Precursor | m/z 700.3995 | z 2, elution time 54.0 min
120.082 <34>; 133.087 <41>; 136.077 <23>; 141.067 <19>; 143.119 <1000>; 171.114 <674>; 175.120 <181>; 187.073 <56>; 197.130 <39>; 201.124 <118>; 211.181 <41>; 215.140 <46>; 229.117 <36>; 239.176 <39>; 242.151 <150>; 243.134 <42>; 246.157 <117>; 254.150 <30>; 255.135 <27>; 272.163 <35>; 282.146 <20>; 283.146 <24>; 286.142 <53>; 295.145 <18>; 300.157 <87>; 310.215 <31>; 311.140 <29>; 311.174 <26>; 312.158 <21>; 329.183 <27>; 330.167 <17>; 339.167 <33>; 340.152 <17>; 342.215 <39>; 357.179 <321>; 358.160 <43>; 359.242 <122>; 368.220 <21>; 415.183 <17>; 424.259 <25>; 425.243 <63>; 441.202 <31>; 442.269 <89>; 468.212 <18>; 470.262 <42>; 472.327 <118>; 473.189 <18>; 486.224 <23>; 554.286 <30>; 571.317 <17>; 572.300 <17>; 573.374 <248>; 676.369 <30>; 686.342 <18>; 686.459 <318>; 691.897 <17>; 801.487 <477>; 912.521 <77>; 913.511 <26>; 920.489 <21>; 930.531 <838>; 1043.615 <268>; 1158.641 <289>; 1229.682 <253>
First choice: GIADIEDLTLLAR
Est. probability: 0.99
PTMs: none
Elemental formula: C61H106N16O21
Mass error: +9.0 ppm
Matched intensity: 86%
Bonds covered: 11 of 12
Protein: Nucleoprotein (NP, A0A6G9JWQ2)
Residues the ladder does not order: G1-I2
Annotation: 143.119: a2, 171.114: b2, 175.120: y1, 187.073: int. AD, 197.130: int. LT-18, 215.140: int. LT, 242.151: b3, 243.134: int. IE, 246.157: y2, 300.157: int. IAD, 312.158: int. DLT-18, 329.183: a4, 330.167: int. DLT, 339.167: b4-18, 340.152: int. DIE-18, 342.215: y3-17, 357.179: b4, 358.160: int. DIE, 359.242: y3, 442.269: a5, 470.262: b5, 472.327: y4, 473.189: int. DIED, 571.317: y10-17^2, 573.374: y5, 686.459: y6, 801.487: y7, 912.521: y8-18, 913.511: y8-17, 930.531: y8, 1043.615: y9, 1158.641: y10, 1229.682: y11

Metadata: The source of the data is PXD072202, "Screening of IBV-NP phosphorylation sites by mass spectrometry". Species in the dataset: Influenza B virus and Influenza B virus (B/Yamanashi/61/2008). Conditions of this sample: strain: B/Yamanashi/61/2008; extract: in-gel tryptic digest. Proteins were cut into peptides with trypsin. Instrument = Q Exactive.